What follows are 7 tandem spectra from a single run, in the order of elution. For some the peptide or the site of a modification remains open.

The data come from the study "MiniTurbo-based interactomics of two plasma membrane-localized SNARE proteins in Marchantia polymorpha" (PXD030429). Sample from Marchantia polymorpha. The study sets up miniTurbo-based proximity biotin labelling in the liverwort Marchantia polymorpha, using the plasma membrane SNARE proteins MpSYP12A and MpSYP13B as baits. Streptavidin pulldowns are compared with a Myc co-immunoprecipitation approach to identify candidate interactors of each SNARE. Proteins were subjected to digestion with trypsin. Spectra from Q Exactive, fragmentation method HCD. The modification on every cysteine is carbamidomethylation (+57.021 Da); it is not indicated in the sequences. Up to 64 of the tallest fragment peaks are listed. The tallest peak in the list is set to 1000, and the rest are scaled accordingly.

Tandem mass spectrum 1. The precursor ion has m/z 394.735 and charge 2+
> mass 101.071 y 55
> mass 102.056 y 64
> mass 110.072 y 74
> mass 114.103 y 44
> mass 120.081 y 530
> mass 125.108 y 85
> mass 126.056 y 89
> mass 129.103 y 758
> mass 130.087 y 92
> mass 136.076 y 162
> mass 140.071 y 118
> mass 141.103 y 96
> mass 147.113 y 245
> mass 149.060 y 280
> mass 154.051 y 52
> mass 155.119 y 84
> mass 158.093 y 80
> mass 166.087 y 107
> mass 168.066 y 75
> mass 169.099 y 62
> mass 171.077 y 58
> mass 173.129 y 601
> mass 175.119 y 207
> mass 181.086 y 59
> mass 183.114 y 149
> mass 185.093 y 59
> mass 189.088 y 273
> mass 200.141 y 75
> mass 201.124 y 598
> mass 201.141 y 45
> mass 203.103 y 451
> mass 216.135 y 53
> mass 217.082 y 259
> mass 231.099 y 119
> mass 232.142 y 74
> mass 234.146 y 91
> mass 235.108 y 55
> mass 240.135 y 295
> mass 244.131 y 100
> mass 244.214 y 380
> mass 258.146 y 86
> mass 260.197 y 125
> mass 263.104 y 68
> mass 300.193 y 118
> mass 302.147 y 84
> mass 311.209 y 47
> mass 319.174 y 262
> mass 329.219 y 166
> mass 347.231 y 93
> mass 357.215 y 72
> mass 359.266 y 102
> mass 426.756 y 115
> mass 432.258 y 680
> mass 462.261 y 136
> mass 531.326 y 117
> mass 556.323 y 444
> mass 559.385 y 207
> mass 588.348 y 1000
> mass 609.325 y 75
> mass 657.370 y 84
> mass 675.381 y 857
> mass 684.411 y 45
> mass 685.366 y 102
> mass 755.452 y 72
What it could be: {"LSGVISGR": "secure"}
Monoisotopic mass: 787.4552 Da
Residues whose order the peaks leave open: none
Annotated peaks: y1-NH3 at 158.093; a2 at 173.129; y1 at 175.119; b2-H2O at 183.114; b2 at 201.124; y2 at 232.142; b3-H2O at 240.135; internal SGV at 244.131; b3 at 258.146; internal VIS at 300.193; y3-NH3 at 302.147; y3 at 319.174; a4 at 329.219; b4 at 357.215; y4 at 432.258; y5 at 531.326; y6 at 588.348; y7-H2O at 657.370; y7 at 675.381

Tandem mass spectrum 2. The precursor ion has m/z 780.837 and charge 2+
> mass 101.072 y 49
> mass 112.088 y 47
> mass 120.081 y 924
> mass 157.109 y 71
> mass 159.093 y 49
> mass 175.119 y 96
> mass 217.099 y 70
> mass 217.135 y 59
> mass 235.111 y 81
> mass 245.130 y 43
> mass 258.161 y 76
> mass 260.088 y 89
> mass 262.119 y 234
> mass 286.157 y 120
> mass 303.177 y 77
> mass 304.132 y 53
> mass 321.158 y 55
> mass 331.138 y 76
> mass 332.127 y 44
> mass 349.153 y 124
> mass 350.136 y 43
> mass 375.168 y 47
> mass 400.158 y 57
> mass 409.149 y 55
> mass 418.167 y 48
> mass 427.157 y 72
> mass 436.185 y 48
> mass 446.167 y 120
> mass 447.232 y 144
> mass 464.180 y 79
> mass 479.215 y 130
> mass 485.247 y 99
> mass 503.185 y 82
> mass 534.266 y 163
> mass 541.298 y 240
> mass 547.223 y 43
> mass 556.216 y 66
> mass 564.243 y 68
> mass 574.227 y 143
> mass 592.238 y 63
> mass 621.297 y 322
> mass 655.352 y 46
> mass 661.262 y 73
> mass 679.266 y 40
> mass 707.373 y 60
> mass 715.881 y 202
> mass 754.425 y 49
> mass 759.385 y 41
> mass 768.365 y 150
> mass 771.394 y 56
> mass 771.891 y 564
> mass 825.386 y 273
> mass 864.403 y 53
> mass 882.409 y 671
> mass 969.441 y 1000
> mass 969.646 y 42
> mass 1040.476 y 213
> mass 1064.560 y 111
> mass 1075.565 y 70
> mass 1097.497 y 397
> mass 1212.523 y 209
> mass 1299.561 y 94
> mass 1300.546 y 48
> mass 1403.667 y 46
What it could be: {"GGFSDGASGGFSSGSGAR": "secure"}
Monoisotopic mass: 1559.6601 Da
Residues whose order the peaks leave open: G1-F3, G14-S15, G16-A17
Annotated peaks: imm. R-NH3 at 112.088; imm. F at 120.081; y1-H2O at 157.109; y1 at 175.119; internal SDG at 260.088; b3 at 262.119; y3 at 303.177; a4 at 321.158; b4-H2O at 331.138; internal FSD-H2O at 332.127; b4 at 349.153; internal FSD at 350.136; a5 at 436.185; b5-H2O at 446.167; y5 at 447.232; b5 at 464.180; b6-H2O at 503.185; y6 at 534.266; a7 at 564.243; b7-H2O at 574.227; b7 at 592.238; y7 at 621.297; b8-H2O at 661.262; b8 at 679.266; y8 at 768.365; y9 at 825.386; y10-H2O at 864.403; y10 at 882.409; y11 at 969.441; y12 at 1040.476; y13 at 1097.497; y14 at 1212.523; y15 at 1299.561

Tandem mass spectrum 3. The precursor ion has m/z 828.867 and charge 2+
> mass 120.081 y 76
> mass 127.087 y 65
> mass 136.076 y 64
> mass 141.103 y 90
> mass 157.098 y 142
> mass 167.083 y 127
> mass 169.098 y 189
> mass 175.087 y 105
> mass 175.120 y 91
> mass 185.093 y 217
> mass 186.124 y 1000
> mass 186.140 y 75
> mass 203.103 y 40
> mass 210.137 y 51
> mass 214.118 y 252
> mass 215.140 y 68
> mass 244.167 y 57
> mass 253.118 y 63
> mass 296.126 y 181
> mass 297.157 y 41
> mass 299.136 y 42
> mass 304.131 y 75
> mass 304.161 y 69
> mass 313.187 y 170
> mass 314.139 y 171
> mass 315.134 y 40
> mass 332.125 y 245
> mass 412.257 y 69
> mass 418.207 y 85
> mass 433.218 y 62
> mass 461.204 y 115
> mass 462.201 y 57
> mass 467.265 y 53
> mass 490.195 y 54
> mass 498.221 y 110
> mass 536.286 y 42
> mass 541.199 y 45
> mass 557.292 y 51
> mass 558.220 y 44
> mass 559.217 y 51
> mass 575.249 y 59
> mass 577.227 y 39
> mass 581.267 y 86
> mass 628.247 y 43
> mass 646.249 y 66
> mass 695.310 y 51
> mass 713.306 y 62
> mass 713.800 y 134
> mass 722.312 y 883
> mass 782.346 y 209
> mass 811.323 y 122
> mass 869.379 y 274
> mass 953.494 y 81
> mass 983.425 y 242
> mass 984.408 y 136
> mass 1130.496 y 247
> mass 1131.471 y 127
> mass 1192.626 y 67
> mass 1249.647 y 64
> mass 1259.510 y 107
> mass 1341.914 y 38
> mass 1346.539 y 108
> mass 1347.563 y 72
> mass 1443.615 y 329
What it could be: {"NVPSEFNSSNYNER": "secure"}
Monoisotopic mass: 1655.7176 Da
Residues whose order the peaks leave open: N1-V2
Annotated peaks: imm. F at 120.081; imm. Y at 136.076; internal PS-CO at 157.098; internal PS-H2O at 167.083; y1 at 175.120; internal PS at 185.093; a2 at 186.124; b2 at 214.118; y2 at 304.161; y3 at 418.207; internal PSEF at 461.204; internal PSEFN at 575.249; y4 at 581.267; y5 at 695.310; y12-H2O 2+ at 713.306; y12-NH3 2+ at 713.800; y12 2+ at 722.312; y6 at 782.346; y7 at 869.379; y8 at 983.425; y9 at 1130.496; y10 at 1259.510; y11 at 1346.539; y12 at 1443.615

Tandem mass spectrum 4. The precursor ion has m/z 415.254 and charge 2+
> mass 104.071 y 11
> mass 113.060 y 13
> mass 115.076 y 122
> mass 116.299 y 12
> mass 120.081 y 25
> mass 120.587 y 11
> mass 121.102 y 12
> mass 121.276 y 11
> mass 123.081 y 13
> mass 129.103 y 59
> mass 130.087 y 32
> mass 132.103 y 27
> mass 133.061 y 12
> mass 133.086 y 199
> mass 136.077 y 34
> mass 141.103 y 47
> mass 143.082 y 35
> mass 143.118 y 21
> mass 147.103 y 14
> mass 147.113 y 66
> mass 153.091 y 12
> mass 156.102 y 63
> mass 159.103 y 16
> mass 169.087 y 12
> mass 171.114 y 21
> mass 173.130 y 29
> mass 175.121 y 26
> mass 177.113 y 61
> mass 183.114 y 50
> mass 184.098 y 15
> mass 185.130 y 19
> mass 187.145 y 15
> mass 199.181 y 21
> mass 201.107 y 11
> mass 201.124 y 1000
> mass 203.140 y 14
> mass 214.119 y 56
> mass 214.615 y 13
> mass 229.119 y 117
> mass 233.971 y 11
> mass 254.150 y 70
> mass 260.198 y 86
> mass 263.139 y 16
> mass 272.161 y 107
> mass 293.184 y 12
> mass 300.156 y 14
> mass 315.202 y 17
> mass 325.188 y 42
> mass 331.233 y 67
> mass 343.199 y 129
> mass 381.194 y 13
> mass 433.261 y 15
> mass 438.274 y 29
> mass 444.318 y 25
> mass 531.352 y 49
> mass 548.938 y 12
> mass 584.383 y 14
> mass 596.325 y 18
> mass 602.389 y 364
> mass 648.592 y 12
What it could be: unidentified

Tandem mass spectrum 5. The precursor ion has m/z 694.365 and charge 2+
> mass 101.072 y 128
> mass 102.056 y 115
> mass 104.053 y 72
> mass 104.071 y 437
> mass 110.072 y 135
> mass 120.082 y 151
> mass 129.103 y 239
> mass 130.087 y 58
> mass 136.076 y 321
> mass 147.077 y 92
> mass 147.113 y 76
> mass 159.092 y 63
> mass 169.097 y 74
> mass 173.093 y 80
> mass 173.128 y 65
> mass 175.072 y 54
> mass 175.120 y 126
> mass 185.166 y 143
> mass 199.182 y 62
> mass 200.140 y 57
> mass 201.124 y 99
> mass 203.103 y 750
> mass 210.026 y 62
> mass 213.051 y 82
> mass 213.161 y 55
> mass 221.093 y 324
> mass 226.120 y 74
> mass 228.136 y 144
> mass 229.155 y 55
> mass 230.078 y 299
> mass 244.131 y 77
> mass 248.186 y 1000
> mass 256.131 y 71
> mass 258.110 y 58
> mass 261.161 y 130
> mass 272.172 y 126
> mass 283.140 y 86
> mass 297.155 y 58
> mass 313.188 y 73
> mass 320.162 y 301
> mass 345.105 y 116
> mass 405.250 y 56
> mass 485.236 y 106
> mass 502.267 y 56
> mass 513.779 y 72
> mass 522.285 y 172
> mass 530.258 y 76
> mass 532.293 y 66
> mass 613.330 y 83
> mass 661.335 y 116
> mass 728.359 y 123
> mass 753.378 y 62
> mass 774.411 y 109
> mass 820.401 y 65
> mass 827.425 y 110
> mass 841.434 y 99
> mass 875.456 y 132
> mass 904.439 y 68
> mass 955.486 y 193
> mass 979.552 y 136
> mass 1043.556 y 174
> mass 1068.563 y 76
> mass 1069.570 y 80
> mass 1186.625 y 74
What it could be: unidentified

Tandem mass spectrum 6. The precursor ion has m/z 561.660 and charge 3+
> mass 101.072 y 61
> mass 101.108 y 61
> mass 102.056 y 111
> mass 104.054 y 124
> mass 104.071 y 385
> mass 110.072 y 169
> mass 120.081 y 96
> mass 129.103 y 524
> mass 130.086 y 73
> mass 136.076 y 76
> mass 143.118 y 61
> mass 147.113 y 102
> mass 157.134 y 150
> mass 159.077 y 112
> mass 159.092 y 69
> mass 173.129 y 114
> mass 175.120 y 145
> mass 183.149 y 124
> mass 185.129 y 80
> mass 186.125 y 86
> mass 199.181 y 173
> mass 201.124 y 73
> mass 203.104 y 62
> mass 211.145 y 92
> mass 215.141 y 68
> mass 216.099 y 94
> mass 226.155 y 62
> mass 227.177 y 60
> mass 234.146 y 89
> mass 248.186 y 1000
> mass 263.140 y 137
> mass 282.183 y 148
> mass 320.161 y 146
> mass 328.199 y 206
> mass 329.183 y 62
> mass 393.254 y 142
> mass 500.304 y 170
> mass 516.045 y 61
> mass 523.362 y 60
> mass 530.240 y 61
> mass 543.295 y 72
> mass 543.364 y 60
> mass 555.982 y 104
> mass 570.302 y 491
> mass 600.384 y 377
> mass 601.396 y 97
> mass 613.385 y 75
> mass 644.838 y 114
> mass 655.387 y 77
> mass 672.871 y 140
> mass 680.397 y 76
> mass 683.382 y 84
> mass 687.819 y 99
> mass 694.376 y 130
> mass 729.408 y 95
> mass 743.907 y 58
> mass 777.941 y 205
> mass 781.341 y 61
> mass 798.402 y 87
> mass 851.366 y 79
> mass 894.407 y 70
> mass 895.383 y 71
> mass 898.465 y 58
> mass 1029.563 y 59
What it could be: {"KPLALMEDGKGGVLVR": "secure"}
Monoisotopic mass: 1681.9549 Da
Residues whose order the peaks leave open: A4-L5, E7-D8, G9-K10, G12-V15
Annotated peaks: a1 at 101.108; imm. E at 102.056; imm. M at 104.054; y1 at 175.120; b2 at 226.155; y8 2+ at 393.254; b5 at 523.362; y5 at 543.364; p-NH3 3+ at 555.982; y6 at 600.384; y13 2+ at 672.871; y14 2+ at 729.408; y15 2+ at 777.941; b8 at 898.465; y10 at 1029.563

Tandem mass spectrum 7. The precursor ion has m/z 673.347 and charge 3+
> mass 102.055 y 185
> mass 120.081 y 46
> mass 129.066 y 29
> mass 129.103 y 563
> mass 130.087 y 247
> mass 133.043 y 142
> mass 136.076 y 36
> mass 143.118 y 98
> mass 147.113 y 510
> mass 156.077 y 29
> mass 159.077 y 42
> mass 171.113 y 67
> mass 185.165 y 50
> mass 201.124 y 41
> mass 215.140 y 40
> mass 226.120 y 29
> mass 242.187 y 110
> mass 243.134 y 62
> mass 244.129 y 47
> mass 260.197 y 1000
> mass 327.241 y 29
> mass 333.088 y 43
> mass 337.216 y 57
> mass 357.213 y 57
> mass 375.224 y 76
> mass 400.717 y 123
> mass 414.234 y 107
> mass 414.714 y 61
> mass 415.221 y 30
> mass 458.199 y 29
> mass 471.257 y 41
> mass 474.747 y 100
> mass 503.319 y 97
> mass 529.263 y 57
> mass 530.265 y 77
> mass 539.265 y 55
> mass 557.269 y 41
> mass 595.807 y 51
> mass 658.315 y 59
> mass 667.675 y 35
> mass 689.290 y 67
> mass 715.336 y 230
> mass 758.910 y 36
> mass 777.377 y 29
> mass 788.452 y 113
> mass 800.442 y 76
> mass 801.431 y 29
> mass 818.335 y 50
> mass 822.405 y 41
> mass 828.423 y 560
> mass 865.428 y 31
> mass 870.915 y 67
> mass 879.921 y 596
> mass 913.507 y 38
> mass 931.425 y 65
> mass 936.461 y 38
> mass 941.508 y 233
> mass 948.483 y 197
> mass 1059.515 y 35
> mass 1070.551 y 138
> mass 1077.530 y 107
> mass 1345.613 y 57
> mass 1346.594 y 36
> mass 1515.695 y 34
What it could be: {"DADRVTGLLECDGIKDIK": "secure"}
Monoisotopic mass: 2017.0150 Da
Residues whose order the peaks leave open: D1-R4, G13-I14
Annotated peaks: imm. E at 102.055; y1-H2O at 129.103; y1-NH3 at 130.087; imm. C(cam) at 133.043; internal GL-CO at 143.118; y1 at 147.113; a2 at 159.077; internal GL at 171.113; internal VT at 201.124; internal LE-CO at 215.140; y2-H2O at 242.187; internal LE at 243.134; internal KD at 244.129; y2 at 260.197; internal CDG at 333.088; y6 2+ at 337.216; y3-H2O at 357.213; y3 at 375.224; internal DGIK at 414.234; b8 2+ at 414.714; b4 at 458.199; b9 2+ at 471.257; y8 2+ at 474.747; y4 at 503.319; y9-H2O 2+ at 530.265; y9 2+ at 539.265; b5 at 557.269; y10 2+ at 595.807; b6 at 658.315; p-NH3 3+ at 667.675; b7 at 715.336; y7 at 788.452; b15 2+ at 822.405; b8 at 828.423; b16-H2O 2+ at 870.915; b16 2+ at 879.921; a9 at 913.507; b17 2+ at 936.461; b9 at 941.508; y8 at 948.483; y9-H2O at 1059.515; b10 at 1070.551; y9 at 1077.530; b12 at 1345.613